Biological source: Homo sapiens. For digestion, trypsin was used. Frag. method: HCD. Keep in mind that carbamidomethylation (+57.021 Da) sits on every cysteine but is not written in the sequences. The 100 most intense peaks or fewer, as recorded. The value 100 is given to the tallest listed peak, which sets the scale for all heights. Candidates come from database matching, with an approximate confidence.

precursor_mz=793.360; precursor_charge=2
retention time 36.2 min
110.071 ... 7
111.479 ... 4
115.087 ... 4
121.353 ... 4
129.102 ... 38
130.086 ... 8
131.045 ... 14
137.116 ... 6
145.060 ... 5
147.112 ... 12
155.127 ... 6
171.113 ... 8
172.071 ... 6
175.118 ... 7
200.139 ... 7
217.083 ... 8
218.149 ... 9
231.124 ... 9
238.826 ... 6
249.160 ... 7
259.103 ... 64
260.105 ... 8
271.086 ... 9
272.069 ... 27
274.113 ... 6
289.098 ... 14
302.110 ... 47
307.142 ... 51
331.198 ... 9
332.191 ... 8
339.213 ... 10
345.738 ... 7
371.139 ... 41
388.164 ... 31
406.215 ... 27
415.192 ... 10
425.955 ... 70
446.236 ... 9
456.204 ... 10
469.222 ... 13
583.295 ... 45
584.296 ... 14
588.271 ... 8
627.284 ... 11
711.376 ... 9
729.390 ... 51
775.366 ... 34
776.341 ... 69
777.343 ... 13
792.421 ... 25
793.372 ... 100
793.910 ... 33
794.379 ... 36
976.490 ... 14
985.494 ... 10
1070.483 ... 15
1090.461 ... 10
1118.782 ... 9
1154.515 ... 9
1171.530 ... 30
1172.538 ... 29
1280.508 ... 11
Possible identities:
  (+43.01)-SGNLTEDDKHNNAK (99%)
Modified residues: carbamylation on the N-terminus
Formula: C62H100N22O27
Calculated monoisotopic mass: 1584.7128 Da
Matched intensity: 26%
Bonds covered: 9 of 13
Protein's organism: Homo sapiens
Peaks accounted for: Imm-H = 110.071, y1-H2O+ = 129.102, y1-NH3+ = 130.086, b1+ = 131.045, y1+ = 147.112, y2-H2O+ = 200.139, y2+ = 218.149, a3+ = 274.113, b3+ = 302.110, y3+ = 332.191, b4+ = 415.192, y4+ = 446.236, y5+ = 583.295, y5+ iso1 = 584.296, y9+ = 1070.483, y10-NH3+ = 1154.515, y10+ = 1171.530, y10+ iso1 = 1172.538